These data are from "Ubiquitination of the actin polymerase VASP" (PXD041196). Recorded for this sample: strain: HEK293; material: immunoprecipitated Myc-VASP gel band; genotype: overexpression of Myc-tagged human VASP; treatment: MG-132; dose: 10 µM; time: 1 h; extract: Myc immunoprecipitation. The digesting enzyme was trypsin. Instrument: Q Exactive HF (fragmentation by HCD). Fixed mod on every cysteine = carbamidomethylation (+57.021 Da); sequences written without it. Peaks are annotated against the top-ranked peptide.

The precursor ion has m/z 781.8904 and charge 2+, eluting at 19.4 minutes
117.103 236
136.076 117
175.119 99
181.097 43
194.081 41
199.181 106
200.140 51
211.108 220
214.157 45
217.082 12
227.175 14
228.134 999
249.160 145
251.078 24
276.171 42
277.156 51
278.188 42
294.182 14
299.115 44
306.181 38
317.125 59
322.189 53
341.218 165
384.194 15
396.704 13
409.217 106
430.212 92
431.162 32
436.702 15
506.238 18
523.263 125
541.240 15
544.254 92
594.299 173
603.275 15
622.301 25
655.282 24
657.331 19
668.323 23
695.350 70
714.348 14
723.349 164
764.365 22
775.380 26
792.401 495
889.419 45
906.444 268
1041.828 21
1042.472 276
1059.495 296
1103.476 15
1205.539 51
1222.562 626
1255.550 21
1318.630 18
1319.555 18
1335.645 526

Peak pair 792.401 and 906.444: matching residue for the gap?
The difference is 114.043, which corresponds to asparagine (N), residue mass 114.043.

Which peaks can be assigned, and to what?
y1 (175.119), y2 (322.189), y3 (409.217), y4 (523.263), y5 (594.299), y6 (695.350), y7 (792.401), y7 2+ (396.704), y8 (906.444), y9 (1059.495), y10 (1222.562), y11 (1335.645), y11 2+ (668.323), b2 (228.134), b3 (341.218), b5 (657.331), y4-NH3 (506.238), y7-NH3 (775.380), y8-NH3 (889.419), y9-NH3 (1042.472), y10-NH3 (1205.539), y10-NH3 2+ (603.275), y11-NH3 (1318.630), y12-H2O 2+ (723.349), b2-NH3 (211.108), a2 (200.140), internal IY-CO (249.160), internal IY (277.156), internal YH[+15.9949] (317.125), internal IYH[+15.9949] (430.212), internal IYH[+15.9949]N (544.254), Y immonium (136.076)

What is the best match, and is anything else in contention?
* VQIYH[+15.9949]NPTANSFR (90%)

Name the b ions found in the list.
b2, b3 and b5.

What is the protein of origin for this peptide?
Vasodilator-stimulated phosphoprotein (VASP, P50552), residues 36 to 48.

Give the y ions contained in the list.
y1, y2, y3, y4, y5, y6, y7, y8, y9, y10 and y11.